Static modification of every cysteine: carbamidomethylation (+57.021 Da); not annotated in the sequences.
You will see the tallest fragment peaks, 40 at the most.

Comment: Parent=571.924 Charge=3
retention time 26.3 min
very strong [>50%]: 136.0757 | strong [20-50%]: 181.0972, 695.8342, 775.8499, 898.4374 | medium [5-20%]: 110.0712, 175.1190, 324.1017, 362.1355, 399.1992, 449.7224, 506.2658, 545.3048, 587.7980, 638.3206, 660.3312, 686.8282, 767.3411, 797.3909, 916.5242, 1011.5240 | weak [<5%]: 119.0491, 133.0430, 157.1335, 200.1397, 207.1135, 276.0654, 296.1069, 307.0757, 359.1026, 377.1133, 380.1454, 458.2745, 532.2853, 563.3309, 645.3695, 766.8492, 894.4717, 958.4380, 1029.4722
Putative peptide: YCDTYLTHDSPSVR
Confidence: 0.99
PTMs: only the fixed ones | Theoretical neutral mass: 1712.7464 Da | Intensity explained: 82% | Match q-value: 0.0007 | Organism: Mus musculus | Observed mass: 1712.750 Da
Marked peaks: 110.0712 is H immonium; 133.0430 is C(cam) immonium; 136.0757 is Y immonium; 175.1190 is y1; 276.0654 is int. CD; 296.1069 is a2; 324.1017 is b2; 359.1026 is int. CDT-H2O; 362.1355 is int. DTY-H2O; 377.1133 is int. CDT; 380.1454 is int. DTY; 399.1992 is y7^2+; 449.7224 is y8^2+; 458.2745 is y4; 506.2658 is y9^2+; 545.3048 is y5; 587.7980 is y10^2+; 638.3206 is y11^2+; 660.3312 is y6; 686.8282 is y12-H2O^2+; 695.8342 is y12^2+; 766.8492 is y13-H2O^2+; 767.3411 is y13-NH3^2+; 775.8499 is y13^2+; 797.3909 is y7; 898.4374 is y8; 1011.5240 is y9

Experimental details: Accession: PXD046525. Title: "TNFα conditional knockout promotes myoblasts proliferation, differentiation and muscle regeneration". Taxonomy: Mus musculus. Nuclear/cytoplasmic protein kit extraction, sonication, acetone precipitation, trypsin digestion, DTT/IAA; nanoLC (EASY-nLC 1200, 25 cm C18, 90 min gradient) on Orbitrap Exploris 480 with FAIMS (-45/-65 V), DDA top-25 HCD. Sample conditions: material: primary myoblasts; genotype: floxed control (Tnf flox); time: 2 days differentiation; extract: nuclear protein fraction. The protein sample was treated with trypsin for digestion. How were the spectra acquired? On Orbitrap Exploris 480, using HCD.